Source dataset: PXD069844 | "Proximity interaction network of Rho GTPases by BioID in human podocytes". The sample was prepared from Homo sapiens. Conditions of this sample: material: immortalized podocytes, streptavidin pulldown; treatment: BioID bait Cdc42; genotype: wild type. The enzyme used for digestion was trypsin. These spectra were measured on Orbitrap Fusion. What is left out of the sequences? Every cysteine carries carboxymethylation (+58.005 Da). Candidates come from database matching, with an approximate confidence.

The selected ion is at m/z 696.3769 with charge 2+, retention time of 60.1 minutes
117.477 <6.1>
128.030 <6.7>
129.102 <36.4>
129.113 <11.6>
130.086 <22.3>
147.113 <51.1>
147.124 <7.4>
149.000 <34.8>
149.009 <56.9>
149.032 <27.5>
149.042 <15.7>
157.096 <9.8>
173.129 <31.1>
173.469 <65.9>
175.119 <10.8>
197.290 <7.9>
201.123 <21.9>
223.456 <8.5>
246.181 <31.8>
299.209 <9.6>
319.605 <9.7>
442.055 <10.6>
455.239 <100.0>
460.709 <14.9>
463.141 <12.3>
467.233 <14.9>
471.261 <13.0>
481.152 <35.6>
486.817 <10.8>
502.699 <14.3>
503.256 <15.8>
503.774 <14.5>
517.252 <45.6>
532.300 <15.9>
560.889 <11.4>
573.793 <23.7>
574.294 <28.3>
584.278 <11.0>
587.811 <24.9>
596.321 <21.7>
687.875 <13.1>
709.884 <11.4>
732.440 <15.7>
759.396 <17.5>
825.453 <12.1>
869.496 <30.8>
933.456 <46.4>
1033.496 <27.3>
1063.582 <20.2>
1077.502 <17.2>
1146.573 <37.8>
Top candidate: SIQGHHVCLLVK
Match probability: 0.99
Close rivals: none
Formula: C61H102N18O17S | Error: +0.1 ppm | Matched intensity: 47% | Backbone bonds with an ion: 10 of 11 | Protein match: AP-3 complex subunit delta-1 (AP3D1, O14617) | Position in protein: 1110-1121
Ions assigned:
129.102 y1-H2O+
130.086 y1-NH3+
147.113 y1+
173.129 a2+
201.123 b2+
246.181 y2+
460.709 b8++
503.774 y8++
517.252 b9++
532.300 y9++
573.793 b10++
574.294 b10++ isotope
587.811 y10-NH3++
596.321 y10++
687.875 precursor-NH3++
732.440 y6+
759.396 b7+
869.496 y7+
1033.496 b9+
1063.582 y9+
1146.573 b10+